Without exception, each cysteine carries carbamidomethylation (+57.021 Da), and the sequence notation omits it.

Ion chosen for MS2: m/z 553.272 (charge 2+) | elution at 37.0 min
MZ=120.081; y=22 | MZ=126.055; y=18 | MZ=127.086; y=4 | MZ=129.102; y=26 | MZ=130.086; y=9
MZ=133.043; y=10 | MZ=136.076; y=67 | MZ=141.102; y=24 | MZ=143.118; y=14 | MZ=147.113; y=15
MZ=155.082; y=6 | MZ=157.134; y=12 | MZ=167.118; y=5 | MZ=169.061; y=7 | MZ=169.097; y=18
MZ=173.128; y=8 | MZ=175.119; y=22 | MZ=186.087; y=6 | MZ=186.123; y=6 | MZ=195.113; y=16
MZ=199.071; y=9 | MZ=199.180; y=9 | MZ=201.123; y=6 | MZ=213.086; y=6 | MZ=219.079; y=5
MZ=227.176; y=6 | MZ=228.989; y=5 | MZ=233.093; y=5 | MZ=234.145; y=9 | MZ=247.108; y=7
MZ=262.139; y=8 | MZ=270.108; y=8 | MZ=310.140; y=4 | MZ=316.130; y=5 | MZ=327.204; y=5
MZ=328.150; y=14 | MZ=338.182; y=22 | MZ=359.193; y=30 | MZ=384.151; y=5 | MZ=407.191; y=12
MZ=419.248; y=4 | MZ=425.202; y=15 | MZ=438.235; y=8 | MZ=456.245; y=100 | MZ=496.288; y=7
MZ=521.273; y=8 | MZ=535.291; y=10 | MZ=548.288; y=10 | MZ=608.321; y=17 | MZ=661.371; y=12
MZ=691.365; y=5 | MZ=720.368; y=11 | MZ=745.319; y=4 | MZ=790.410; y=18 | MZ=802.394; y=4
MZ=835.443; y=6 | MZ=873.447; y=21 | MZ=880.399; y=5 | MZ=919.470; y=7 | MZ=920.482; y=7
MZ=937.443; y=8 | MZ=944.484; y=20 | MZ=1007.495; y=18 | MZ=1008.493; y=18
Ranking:
1. PAM(+15.99)EIELMR (confidence 99%)
Calculated mass: 1104.5308 Da; Share of listed intensity explained: 22%; Peptide ends: one end was not made by the enzyme
Interpreted peaks: 141.102: a2, 169.097: b2, 175.119: y1, 316.130: b3, 419.248: y3, 521.273: p-64^2, 548.288: y4, 661.371: y5, 790.410: y6, 873.447: y7-64, 937.443: y7, 944.484: y8-64, 1008.493: y8

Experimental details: The protein sample was treated with trypsin for digestion. For these measurements the instrument was Orbitrap Exploris 480 and fragmentation was done by HCD.